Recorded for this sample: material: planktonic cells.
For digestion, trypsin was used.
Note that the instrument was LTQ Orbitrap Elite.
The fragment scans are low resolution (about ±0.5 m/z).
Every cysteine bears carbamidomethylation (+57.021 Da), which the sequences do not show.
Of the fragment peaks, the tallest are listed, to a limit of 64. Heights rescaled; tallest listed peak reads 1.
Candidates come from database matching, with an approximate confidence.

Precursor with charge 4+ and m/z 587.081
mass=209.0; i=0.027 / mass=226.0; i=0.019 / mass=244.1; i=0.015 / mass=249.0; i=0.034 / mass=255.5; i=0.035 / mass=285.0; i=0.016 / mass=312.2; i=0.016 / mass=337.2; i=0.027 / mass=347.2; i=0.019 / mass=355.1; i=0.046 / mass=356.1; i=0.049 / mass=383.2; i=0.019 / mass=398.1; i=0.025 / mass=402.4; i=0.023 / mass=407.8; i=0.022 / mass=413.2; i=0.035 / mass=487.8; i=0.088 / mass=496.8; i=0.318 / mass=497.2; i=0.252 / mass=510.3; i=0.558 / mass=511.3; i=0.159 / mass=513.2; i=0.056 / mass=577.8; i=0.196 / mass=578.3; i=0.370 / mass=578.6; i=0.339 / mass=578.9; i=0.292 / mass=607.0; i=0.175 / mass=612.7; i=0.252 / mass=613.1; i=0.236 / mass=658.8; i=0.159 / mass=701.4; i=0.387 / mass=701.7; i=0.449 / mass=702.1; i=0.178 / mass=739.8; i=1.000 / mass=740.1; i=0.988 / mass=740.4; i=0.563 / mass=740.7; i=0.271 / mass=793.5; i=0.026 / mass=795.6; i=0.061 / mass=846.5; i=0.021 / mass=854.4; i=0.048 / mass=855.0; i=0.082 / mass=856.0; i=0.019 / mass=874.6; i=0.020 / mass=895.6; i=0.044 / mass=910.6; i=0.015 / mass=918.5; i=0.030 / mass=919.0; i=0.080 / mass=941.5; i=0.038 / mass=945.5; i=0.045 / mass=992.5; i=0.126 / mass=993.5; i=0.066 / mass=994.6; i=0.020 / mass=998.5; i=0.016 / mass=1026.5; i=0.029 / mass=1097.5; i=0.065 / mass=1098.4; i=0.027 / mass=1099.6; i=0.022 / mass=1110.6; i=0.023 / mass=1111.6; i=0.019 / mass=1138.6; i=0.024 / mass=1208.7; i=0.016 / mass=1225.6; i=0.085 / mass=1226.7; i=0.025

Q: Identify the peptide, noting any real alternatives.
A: KDEVERGQVLAKPGSIKPHTR (prob. 99%)

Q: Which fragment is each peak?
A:
  244.1 b2
  355.1 b3-H2O
  356.1 b3-NH3
  407.8 b7^2
  413.2 y3
  496.8 y9^2
  510.3 y4
  511.3 y4 isotope
  578.3 b10^2
  613.1 b17^3 or b11^2
  658.8 y18^3
  701.7 y19^3
  739.8 y20^3
  854.4 b16^2
  895.6 y8
  918.5 b17^2
  992.5 y9
  993.5 y9 isotope
  1225.6 b11
  1226.7 b11 isotope

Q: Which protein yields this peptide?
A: Elongation factor Tu (tuf, A0A1E7YQP0), residues 286 to 306.

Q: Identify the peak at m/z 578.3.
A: m/z 578.3, ion b10^2, the first 10 residues (KDEVERGQVL), charge 2+.

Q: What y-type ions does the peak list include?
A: y3, y4, y8, y9, y18, y19 and y20.

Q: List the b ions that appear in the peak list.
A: b2, b7, b10, b11, b16 and b17.